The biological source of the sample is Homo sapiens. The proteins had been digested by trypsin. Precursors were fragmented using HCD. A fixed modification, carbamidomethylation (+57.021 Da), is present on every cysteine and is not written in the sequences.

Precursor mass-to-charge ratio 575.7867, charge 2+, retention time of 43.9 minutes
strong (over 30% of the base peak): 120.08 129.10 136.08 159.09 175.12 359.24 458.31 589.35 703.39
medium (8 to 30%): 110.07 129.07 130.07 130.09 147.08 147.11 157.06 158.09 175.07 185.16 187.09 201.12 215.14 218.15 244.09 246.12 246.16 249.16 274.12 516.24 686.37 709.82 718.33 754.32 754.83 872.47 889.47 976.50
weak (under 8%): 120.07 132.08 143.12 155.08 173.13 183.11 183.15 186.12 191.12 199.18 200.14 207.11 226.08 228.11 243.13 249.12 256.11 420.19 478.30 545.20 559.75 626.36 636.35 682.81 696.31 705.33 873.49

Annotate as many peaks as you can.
{"y1 +R": 175.12, "y2 +A": 246.16, "y3 +L": 359.24, "y4 +V": 458.31, "y5 +M": 589.35, "y6 +N": 703.39, "y7 +W": 889.47, "y8 +S": 976.50, "b2 +SS": 175.07, "y1-17": 158.09, "y6-17": 686.37, "b2-18": 157.06, "b3-18": 244.09, "b5-17": 545.20, "a2": 147.08, "internal SW-28": 246.12, "internal SW-18": 256.11, "internal SW": 274.12, "Imm-W": 159.09}

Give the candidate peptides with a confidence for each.
- SSSWNMVLAR (confident, 99%)

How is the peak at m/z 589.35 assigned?
The ion y5 gives the peak at m/z 589.35; it corresponds to the last 5 residues (MVLAR), charge 1+.

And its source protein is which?
Mitogen-activated protein kinase kinase kinase 14 (MAP3K14, Q99558), residues 839 to 848.